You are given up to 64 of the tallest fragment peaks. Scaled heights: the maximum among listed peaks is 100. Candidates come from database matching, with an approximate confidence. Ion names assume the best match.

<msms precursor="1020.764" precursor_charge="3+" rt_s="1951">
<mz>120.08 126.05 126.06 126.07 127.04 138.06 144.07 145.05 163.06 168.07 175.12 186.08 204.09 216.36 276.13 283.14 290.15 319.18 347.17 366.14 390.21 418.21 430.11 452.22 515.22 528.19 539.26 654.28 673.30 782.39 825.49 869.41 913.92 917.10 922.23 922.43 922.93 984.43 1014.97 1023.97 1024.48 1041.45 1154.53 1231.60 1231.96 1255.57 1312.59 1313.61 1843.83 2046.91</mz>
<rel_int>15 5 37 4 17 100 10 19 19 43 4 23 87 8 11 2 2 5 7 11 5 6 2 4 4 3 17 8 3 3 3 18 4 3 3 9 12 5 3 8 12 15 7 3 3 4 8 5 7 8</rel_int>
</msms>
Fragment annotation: [(120.08, "F immonium"), (138.06, "ox HexNAc fragment"), (144.07, "ox HexNAc fragment"), (168.07, "ox HexNAc-2H2O"), (175.12, "y_1"), (186.08, "ox HexNAc-H2O"), (204.09, "ox HexNAc"), (276.13, "b_3"), (290.15, "int. AFA"), (319.18, "a_4"), (347.17, "b_4"), (366.14, "ox HexHexNAc"), (390.21, "a_5"), (418.21, "b_5"), (452.22, "y_3"), (515.22, "b_6-17"), (528.19, "ox Hex2HexNAc"), (539.26, "y_4"), (654.28, "y_5"), (673.30, "b_8-17"), (782.39, "y_6"), (869.41, "y_7"), (922.43, "Y0^2+"), (922.93, "Y0^2+ isotope"), (984.43, "y_8"), (1023.97, "Y1^2+"), (1024.48, "Y1^2+ isotope"), (1041.45, "y_9"), (1154.53, "y_10"), (1255.57, "y_11"), (1312.59, "y_12"), (1843.83, "Y0"), (2046.91, "Y1")]
Candidate sequences:
1. GAFAAN[+1216.4229]GTLGDSKDSNYR [0.90]
PTMs: an N-glycan of composition HexNAc2Hex5 on N6
Monoisotopic mass: 3059.2725 Da
Intensity explained: 77%
Bond coverage: 14 of 17
Precursor neutral mass: 3059.270 Da

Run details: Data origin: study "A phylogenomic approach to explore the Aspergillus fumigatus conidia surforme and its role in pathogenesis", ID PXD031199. For digestion, trypsin was used. Tandem mass spectra were obtained on Q Exactive HF.